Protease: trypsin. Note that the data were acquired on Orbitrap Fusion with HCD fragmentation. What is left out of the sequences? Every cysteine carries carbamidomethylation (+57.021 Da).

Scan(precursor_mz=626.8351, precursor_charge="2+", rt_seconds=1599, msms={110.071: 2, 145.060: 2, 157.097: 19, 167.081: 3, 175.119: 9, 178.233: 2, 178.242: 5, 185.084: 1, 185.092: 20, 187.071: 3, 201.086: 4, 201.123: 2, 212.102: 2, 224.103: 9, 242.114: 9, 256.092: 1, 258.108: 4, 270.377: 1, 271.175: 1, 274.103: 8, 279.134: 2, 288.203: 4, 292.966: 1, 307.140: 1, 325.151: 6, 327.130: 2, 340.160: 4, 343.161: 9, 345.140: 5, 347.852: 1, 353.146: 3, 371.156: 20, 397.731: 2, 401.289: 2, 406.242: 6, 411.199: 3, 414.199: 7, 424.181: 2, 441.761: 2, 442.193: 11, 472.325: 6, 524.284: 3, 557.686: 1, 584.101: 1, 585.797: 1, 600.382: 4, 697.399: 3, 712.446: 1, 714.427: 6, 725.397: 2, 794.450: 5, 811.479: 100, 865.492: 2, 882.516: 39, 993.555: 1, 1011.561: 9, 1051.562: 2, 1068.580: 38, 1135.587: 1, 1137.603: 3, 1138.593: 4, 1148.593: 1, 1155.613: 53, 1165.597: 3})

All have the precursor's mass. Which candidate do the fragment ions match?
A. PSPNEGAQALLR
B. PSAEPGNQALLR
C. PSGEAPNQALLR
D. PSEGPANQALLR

C, sequence PSGEAPNQALLR. For the b and y ions, the match counts are 8 for A, 9 for B, 17 for C and 12 for D.

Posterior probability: 0.99
Fragment annotation:
internal SG: 145.060
a2: 157.097
b2-H2O: 167.081
y1: 175.119
b2: 185.092
internal GE: 187.071
internal EA: 201.086
internal PN: 212.102
b3-H2O: 224.103
b3: 242.114
internal SGE-H2O: 256.092
internal GEA: 258.108
y2-NH3: 271.175
internal SGE: 274.103
y2: 288.203
internal PNQ: 340.160
a4: 343.161
internal SGEA: 345.140
b4-H2O: 353.146
b4: 371.156
y7-NH3^2: 397.731
y3: 401.289
y7^2: 406.242
internal APNQ: 411.199
a5: 414.199
b5-H2O: 424.181
y8^2: 441.761
b5: 442.193
y4: 472.325
internal PNQAL: 524.284
y5: 600.382
y6-NH3: 697.399
y6: 714.427
y7-NH3: 794.450
y7: 811.479
y8-NH3: 865.492
y8: 882.516
y9-H2O: 993.555
y9: 1011.561
y10-NH3: 1051.562
y10: 1068.580
y11-H2O: 1137.603
y11-NH3: 1138.593
y11: 1155.613